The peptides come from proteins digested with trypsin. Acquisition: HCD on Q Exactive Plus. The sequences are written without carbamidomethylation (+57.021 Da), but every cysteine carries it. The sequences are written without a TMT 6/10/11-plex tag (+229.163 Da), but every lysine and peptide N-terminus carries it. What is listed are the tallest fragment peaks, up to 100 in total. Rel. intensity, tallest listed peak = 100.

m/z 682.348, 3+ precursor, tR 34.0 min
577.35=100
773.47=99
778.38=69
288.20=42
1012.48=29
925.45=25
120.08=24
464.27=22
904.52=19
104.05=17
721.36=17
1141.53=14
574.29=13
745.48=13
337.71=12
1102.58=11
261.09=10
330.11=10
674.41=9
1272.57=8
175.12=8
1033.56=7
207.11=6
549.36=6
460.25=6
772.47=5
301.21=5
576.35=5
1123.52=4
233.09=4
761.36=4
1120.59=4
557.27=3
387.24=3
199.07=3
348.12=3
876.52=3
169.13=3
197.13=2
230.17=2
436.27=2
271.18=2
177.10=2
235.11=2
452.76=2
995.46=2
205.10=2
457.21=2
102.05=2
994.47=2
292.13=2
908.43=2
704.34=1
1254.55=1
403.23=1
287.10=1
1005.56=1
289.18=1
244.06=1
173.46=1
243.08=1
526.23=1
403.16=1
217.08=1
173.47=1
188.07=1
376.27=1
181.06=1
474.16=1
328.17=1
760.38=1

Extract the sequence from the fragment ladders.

For precursor m/z 682.348 and charge 3+: neutral mass 2044.022 Da.

y series read C-terminus first; origin at water plus a proton (19.018):
y1 175.12: +156.10 = R
y2 288.20: +113.08 = L/I
y3 403.23: +115.03 = D
y4 460.25: +57.02 = G
y5 574.29: +114.04 = N
y6 721.36: +147.07 = F
y7 778.38: +57.02 = G
y8 925.45: +147.07 = F
y9 1012.48: +87.03 = S
y10 1141.53: +129.05 = E
y11 1272.57: +131.04 = M
Whole peptide (MH+) minus the last y ion: 772.46 = a gap that this step does not resolve

Beginning at a proton (1.007), read the b ions from the N-terminus:
b1 301.21: +300.20 = A with the terminal +229.16
b2 464.27: +163.06 = Y
b3 577.35: +113.08 = L/I
b4 674.41: +97.06 = P
b5 773.47: +99.06 = V
b6 904.52: +131.05 = M
b7 1033.56: +129.04 = E
b8 1120.59: +87.03 = S

The sequence assigned to this spectrum is AYLPVMESFGFNGDLR, and its computed mass is 2044.029 Da. The ladders do not distinguish L from I.

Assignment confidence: 99%
Fragment matches: y1 at 175.12 | y2 at 288.20 | y3 at 403.23 | y4 at 460.25 | y5 at 574.29 | y6 at 721.36 | y7 at 778.38 | y8 at 925.45 | y9 at 1012.48 | y10 at 1141.53 | y11 at 1272.57 | b1 at 301.21 | b2 at 464.27 | b3 at 577.35 | b4 at 674.41 | b5 at 773.47 | b6 at 904.52 | b7 at 1033.56 | b8 at 1120.59 | y2-NH3 at 271.18 | y5-NH3 at 557.27 | y6-NH3 at 704.34 | y7-H2O at 760.38 | y7-NH3 at 761.36 | y8-NH3 at 908.43 | y9-H2O at 994.47 | y9-NH3 at 995.46 | y10-H2O at 1123.52 | y11-H2O at 1254.55 | b8-H2O at 1102.58 | a2 at 436.27 | a3 at 549.36 | a5 at 745.48 | a6 at 876.52 | a7 at 1005.56 | internal PV-CO at 169.13 | internal FG-CO at 177.10 | internal PV at 197.13 | internal ES-H2O at 199.07 | internal FG at 205.10 | internal SF-CO at 207.11 | internal ES at 217.08 | internal ME-CO at 233.09 | internal SF at 235.11 | internal ME-H2O at 243.08 | internal ME at 261.09 | internal NGD at 287.10 | internal SFG at 292.13 | internal PVM at 328.17 | internal MES-H2O at 330.11 | internal MES at 348.12 | internal PVME at 457.21 | E immonium at 102.05 | M immonium at 104.05 | F immonium at 120.08 | intact tag at 230.17